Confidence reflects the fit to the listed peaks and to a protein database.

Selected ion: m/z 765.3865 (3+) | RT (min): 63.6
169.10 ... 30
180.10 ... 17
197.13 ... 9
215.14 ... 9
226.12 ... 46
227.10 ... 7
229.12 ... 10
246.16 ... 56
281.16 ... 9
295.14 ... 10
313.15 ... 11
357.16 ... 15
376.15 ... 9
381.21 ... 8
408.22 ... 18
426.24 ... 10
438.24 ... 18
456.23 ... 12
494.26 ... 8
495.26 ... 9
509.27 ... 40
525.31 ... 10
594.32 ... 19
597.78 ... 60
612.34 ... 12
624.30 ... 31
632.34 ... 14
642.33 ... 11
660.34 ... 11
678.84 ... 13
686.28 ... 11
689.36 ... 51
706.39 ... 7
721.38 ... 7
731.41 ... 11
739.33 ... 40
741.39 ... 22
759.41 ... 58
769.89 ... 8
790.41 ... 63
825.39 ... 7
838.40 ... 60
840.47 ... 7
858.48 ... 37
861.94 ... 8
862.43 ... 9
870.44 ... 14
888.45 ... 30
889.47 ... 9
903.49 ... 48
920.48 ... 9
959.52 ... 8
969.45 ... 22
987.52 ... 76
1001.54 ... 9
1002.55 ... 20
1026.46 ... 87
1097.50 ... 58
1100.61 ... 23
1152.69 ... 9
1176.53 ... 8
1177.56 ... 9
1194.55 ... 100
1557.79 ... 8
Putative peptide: VPAGSLSFVELPAGMVDDAGSFK, 99%
Modifications: none | Monoisotopic mass: 2293.1300 Da | Backbone bonds with an ion: 15 of 22 | Residues the ladder does not order: V1-P2, A3-L6, G14-M15, S21-K23
Peak annotations: internal-PA = 169.10, b2 = 197.13, internal-PAG = 226.12, internal-VE = 229.12, internal-PAGS = 313.15, internal-PAGM = 357.16, y3 = 381.21, internal-PAGSL = 426.24, y4 = 438.24, internal-PAGMV = 456.23, y5 = 509.27, b6 = 525.31, b7-H2O = 594.32, y12^2+ = 597.78, b7 = 612.34, y6 = 624.30, a8 = 731.41, y7 = 739.33, b8-H2O = 741.39, b8 = 759.41, y8 = 838.40, b9-H2O = 840.47, b9 = 858.48, a10 = 959.52, b10 = 987.52, y10 = 1026.46, y11 = 1097.50, b11 = 1100.61, y12-H2O = 1176.53, y12 = 1194.55

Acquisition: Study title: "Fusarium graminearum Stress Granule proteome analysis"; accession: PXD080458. The biological source of the sample is Fusarium graminearum. Conditions of this sample: extract: stress granule-enriched fraction. Peptides were generated by digestion with trypsin. Measurements were performed with Q Exactive as the instrument.